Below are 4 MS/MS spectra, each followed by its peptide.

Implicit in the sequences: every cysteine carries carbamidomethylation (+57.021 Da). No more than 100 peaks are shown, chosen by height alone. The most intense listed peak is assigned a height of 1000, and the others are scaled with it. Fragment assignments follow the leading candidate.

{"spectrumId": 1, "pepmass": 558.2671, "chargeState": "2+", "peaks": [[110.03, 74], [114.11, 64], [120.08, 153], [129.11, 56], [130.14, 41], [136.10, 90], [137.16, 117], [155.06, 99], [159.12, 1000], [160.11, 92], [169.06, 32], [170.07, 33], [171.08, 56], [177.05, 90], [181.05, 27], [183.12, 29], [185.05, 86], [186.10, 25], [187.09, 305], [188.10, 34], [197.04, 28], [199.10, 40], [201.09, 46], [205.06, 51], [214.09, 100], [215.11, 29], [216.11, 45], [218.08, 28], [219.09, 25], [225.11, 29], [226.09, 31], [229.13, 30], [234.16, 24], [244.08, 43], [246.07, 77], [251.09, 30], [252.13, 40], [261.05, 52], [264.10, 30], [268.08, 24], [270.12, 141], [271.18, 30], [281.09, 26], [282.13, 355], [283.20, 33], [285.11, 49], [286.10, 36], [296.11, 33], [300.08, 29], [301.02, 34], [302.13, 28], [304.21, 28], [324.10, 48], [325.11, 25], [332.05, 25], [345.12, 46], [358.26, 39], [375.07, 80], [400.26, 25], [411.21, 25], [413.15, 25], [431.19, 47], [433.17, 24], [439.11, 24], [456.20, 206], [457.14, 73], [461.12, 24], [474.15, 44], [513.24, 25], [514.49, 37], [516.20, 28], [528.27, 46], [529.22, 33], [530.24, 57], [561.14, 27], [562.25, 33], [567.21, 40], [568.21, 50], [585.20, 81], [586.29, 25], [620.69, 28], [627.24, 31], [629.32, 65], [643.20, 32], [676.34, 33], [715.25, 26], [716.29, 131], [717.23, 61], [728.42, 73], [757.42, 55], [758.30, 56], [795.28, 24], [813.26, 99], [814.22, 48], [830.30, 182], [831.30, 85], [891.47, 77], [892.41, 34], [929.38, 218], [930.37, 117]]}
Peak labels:
y1 +K(+8.01): 155.06
y2 +D: 270.12
y3 +W: 456.20
y4 +E: 585.20
y5 +M: 716.29
y6 +N: 830.30
y7 +V: 929.38
b2 +SV: 187.09
b4 +VN: 400.26
y1-H2O: 137.16
y2-H2O: 252.13
y4-H2O: 567.21
y4-NH3: 568.21
y6-NH3: 813.26
b2-H2O: 169.06
b3-H2O: 268.08
b5-H2O: 513.24
b6-NH3: 643.20
y3 13C: 457.14
y4 13C: 586.29
y5 13C: 717.23
y6-NH3 13C: 814.22
y6 13C: 831.30
y7 13C: 930.37
Match: SVVNMEWDK(+8.01) (prob. 99%)
Formula: C42[13C]6H74N10[15N]2O16S; Explained intensity: 33%; From protein: Bifunctional glutamate/proline--tRNA ligase (EPRS1, P07814); Species: Homo sapiens; Measured neutral mass: 1114.520 Da

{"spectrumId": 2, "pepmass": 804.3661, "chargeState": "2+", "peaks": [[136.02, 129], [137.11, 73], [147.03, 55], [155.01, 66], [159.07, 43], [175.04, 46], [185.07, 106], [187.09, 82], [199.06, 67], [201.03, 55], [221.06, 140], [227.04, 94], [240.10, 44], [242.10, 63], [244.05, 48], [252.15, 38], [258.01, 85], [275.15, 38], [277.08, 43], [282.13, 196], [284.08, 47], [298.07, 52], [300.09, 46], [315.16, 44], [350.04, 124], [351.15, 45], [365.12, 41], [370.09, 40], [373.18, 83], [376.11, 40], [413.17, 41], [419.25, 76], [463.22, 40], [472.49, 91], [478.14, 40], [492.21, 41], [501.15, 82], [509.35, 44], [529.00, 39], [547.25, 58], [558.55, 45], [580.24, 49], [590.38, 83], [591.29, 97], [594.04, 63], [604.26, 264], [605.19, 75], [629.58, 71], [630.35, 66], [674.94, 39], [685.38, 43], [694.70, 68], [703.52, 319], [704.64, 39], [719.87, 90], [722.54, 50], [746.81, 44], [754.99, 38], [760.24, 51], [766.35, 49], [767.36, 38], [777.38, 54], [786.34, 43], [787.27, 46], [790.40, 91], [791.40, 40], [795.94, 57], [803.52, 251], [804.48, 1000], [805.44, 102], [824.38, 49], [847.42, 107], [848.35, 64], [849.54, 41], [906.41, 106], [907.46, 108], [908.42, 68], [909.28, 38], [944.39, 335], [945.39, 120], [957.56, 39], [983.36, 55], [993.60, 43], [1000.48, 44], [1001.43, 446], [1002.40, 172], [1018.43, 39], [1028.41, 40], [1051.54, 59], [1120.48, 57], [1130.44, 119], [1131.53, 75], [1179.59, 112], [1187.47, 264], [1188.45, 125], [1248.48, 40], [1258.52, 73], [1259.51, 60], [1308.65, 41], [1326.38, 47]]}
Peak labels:
y1 +R(+10.01): 185.07
y2 +P: 282.13
y3 +H: 419.25
y5 +GA: 547.25
y6 +G: 604.26
y7 +W: 790.40
y8 +G: 847.42
y9 +P: 944.39
y10 +G: 1001.43
y10++: 501.15
y11 +E: 1130.44
y12 +G: 1187.47
y13 +A: 1258.52
b2 +YG: 221.06
b3 +E: 350.04
b5 +AG: 478.14
imm(W): 159.07
y6 13C: 605.19
y7 13C: 791.40
y8 13C: 848.35
y9 13C: 945.39
y10 13C: 1002.40
y11 13C: 1131.53
y12 13C: 1188.45
y13 13C: 1259.51
Match: YGEAGEGPGWGGAHPR(+10.01) (prob. 99%)
Formula: C64[13C]6H96N18[15N]4O22; Explained intensity: 37%; From protein: Valine--tRNA ligase (VARS1, P26640); Species: Homo sapiens; Measured neutral mass: 1606.718 Da

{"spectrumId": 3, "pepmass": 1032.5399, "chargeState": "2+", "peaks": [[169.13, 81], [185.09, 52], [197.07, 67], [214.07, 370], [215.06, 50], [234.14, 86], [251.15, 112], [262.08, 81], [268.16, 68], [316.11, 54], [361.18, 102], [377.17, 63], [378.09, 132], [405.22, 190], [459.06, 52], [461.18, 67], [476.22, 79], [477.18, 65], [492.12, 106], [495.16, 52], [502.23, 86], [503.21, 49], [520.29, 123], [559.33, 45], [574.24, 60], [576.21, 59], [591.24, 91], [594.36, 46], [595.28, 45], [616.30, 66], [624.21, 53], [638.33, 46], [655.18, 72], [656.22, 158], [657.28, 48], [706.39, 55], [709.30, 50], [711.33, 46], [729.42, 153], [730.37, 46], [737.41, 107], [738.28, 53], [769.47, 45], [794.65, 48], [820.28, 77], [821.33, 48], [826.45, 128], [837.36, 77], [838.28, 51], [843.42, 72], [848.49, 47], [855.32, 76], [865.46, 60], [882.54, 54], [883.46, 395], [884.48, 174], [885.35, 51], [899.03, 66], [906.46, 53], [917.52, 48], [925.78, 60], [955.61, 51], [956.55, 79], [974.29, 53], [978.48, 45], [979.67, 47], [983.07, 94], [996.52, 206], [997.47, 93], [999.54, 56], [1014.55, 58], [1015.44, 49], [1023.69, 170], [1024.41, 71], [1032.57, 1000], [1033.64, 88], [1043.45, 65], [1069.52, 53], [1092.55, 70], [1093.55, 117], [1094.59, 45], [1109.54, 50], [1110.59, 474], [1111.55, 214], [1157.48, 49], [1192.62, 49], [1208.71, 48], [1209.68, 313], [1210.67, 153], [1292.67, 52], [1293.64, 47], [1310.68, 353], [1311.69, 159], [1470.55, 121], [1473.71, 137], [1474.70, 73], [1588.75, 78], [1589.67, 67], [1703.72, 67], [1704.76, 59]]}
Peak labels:
y2 +IK(+8.01): 268.16
y3 +H: 405.22
y4 +D: 520.29
y5 +K(+8.01): 656.22
y6 +L: 769.47
y7 +G: 826.45
y8 +G: 883.46
y9 +L: 996.52
y10 +N: 1110.59
y11 +V: 1209.68
y12 +T: 1310.68
y13 +Y: 1473.71
y14 +D: 1588.75
y15 +D: 1703.72
y17++ +NF: 983.07
b2 +VN: 214.07
b3 +F: 361.18
b4 +D: 476.22
b5 +D: 591.24
b7 +YT: 855.32
y2-NH3: 251.15
y4-H2O: 502.23
y5-H2O: 638.33
y8-H2O: 865.46
y10-H2O: 1092.55
y10-NH3: 1093.55
y11-NH3: 1192.62
y12-H2O: 1292.67
b2-NH3: 197.07
b4-NH3: 459.06
b5-NH3: 574.24
b7-H2O: 837.36
p-H2O++: 1023.69
y5 13C: 657.28
y8 13C: 884.48
y9 13C: 997.47
y10-NH3 13C: 1094.59
y10 13C: 1111.55
y11 13C: 1210.67
y12 13C: 1311.69
y13 13C: 1474.70
y14 13C: 1589.67
y15 13C: 1704.76
Match: VNFDDYTVNLGGLK(+8.01)DHIK(+8.01) (prob. 99%)
Formula: C80[13C]12H142N20[15N]4O29; Explained intensity: 55%; From protein: Glutamine--fructose-6-phosphate aminotransferase [isomerizing] 1 (GFPT1, Q06210); Species: Homo sapiens; Measured neutral mass: 2063.065 Da

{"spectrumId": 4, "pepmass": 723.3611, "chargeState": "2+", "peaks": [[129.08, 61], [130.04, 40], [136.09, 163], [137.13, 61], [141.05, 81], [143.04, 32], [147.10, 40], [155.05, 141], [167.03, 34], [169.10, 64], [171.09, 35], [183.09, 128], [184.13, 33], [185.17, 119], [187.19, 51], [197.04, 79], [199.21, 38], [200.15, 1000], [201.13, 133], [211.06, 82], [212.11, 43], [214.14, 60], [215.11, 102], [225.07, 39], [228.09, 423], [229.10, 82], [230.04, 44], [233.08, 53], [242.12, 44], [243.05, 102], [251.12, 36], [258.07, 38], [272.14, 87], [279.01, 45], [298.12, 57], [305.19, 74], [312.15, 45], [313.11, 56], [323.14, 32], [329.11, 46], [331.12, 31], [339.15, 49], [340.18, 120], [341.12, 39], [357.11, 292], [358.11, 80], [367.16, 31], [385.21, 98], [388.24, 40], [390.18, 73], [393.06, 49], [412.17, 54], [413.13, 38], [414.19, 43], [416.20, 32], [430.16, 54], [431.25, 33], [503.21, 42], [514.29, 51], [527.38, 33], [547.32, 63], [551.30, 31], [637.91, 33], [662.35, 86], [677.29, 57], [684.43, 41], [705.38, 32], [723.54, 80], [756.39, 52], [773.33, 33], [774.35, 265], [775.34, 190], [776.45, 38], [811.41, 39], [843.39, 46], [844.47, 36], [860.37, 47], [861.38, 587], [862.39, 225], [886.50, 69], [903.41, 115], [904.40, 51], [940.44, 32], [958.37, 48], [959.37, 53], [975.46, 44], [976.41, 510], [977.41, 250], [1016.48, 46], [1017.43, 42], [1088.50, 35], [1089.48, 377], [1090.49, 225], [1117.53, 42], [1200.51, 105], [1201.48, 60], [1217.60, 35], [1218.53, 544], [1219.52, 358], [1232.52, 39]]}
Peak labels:
y1 +R(+10.01): 185.17
y2 +S: 272.14
y3 +I: 385.21
y4 +E: 514.29
y5 +Y: 677.29
y6 +P: 774.35
y7 +S: 861.38
y8 +D: 976.41
y9 +I: 1089.48
y10 +E: 1218.53
b2 +NI: 228.09
b3 +E: 357.11
y1-H2O: 167.03
y3-H2O: 367.16
y6-H2O: 756.39
y7-H2O: 843.39
y8-H2O: 958.37
y8-NH3: 959.37
y10-H2O: 1200.51
b2-NH3: 211.06
b3-H2O: 339.15
b3-NH3: 340.18
a2: 200.15
a3: 329.11
imm(Y): 136.09
b3 13C: 358.11
y7 13C: 862.39
y8 13C: 977.41
y9 13C: 1090.49
y10 13C: 1219.52
Match: NIEIDSPYEISR(+10.01) (prob. 99%)
Formula: C56[13C]6H98N12[15N]4O23; Explained intensity: 62%; From protein: Dolichyl-diphosphooligosaccharide--protein glycosyltransferase subunit 1 (RPN1, P04843); Species: Homo sapiens; Measured neutral mass: 1444.708 Da

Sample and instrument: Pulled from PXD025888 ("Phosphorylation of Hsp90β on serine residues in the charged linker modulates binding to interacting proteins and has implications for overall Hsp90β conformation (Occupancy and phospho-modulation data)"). Source organism: Homo sapiens. Which instrument? Orbitrap Fusion. Expect fragment mass errors of up to 0.5 m/z.